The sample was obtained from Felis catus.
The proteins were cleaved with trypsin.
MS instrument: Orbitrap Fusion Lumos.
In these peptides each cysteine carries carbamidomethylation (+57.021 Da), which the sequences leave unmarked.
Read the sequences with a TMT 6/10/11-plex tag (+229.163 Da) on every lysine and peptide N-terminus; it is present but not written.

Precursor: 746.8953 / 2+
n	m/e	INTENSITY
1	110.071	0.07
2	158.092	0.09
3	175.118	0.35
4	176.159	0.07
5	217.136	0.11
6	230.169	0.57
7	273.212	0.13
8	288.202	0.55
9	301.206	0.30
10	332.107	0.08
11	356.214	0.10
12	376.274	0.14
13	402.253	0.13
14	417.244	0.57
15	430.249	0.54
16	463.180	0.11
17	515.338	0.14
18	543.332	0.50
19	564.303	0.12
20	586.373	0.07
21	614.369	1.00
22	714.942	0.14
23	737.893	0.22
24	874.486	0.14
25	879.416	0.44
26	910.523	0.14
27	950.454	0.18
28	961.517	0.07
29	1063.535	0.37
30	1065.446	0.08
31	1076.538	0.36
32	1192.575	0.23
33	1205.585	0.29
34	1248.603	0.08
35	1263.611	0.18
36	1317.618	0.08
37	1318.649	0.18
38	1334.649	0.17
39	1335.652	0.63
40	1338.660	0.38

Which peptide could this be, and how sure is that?
  AQ(deam)LAPYSDELR (0.99)

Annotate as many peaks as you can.
- 158.092: y1-17
- 175.118: y1
- 230.169: whole tag
- 273.212: a1
- 288.202: y2
- 301.206: b1
- 332.107: internal SDE
- 402.253: a2
- 417.244: y3
- 430.249: b2
- 463.180: internal PYSD
- 515.338: a3
- 543.332: b3
- 586.373: a4
- 614.369: b4
- 737.893: parent-18^2
- 874.486: b6
- 879.416: y7
- 950.454: y8
- 961.517: b7
- 1063.535: y9
- 1076.538: b8
- 1192.575: y10
- 1205.585: b9

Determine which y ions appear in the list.
y1, y2, y3, y7, y8, y9 and y10.